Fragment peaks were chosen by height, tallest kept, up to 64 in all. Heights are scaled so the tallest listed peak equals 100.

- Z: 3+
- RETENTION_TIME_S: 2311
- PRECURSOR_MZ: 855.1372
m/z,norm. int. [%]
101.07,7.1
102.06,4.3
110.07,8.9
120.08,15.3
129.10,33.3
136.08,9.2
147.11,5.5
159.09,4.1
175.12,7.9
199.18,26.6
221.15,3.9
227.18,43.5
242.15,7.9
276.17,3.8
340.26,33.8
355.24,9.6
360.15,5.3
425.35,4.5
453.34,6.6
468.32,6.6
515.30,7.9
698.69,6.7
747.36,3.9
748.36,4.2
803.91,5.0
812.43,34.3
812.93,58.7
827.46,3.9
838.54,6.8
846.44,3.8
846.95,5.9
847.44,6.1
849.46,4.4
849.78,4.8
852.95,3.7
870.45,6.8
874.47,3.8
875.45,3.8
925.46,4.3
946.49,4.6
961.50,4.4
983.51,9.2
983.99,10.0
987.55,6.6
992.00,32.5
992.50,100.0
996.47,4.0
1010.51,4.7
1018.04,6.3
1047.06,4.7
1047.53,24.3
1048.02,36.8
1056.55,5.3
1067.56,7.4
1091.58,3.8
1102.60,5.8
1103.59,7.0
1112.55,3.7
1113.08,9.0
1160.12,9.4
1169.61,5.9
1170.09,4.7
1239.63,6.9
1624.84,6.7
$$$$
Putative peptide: LILIQPFDPSTVHDIGRAINESK (prob. 0.90)
Calculated monoisotopic mass: 2562.3806 Da; Precursor error: +3.6 ppm; Bonds covered: 10 of 22; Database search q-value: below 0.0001; Precursor neutral mass: 2562.390 Da; Residues the ladder does not order: P6-D8, P9-V12, G16-S22
Ion assignments: 147.11 = y1, 874.47 = y8, 987.55 = y9, 1102.60 = y10, 1239.63 = y11, 812.43 = y15^2, 992.00 = y18^2, 1112.55 = y20^2, 227.18 = b2, 340.26 = b3, 453.34 = b4, 129.10 = y1-18, 803.91 = y15-17^2, 983.51 = y18-17^2, 1047.53 = y19-17^2, 1160.12 = y21-18^2, 199.18 = a2, 425.35 = a4, 849.46 = precursor-17^3, 355.24 = int(LIQ), 468.32 = int(ILIQ), 101.07 = Imm-Q, 102.06 = Imm-E, 110.07 = Imm-H, 120.08 = Imm-F, 812.93 = y15^2 iso1, 1103.59 = y10 iso1

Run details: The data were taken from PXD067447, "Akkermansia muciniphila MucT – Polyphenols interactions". Source species: Akkermansia muciniphila ATCC BAA-835. The proteins were cleaved with trypsin. How were the spectra acquired? On Orbitrap Exploris 480, using HCD.